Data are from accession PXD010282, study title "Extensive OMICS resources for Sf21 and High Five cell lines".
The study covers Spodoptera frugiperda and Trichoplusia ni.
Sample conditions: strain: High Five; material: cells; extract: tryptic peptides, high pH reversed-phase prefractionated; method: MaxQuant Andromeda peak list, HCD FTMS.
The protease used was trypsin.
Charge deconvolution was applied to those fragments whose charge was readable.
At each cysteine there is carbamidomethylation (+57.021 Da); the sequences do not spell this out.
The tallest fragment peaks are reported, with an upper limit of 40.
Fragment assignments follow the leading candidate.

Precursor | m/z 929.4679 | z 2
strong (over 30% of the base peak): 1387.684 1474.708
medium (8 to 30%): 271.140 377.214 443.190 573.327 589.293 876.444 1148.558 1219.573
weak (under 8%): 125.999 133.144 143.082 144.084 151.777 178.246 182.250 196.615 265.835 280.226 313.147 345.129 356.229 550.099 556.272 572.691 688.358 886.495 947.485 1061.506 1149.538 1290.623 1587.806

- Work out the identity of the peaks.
  y3 +TTR at 377.214 | y5 +PD at 589.293 | y6 +V at 688.358 | y8 +ST at 876.444 | y9 +A at 947.485 | y10 +N at 1061.506 | y11 +S at 1148.558 | y12 +A at 1219.573 | y13 +A at 1290.623 | y14 +P at 1387.684 | y15 +S at 1474.708 | y16 +I at 1587.806 | b2 +AA at 143.082 | b3 +Q at 271.140

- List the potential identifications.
  AAQISPAASNASTVPDTTR
Probability: 99%

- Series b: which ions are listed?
  b2 and b3.

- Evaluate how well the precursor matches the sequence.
  The m/z should be 929.4687 in theory, so the error is -0.8 ppm.

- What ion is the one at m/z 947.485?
  Peak m/z 947.485 -> y9: the last 9 residues (ASTVPDTTR), charge 1+.

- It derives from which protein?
  SFRICE_010310 (LOC118271470, A0A2H1VIS2, Spodoptera frugiperda), residues 524 to 542; it is shared, with other genes numbering 1.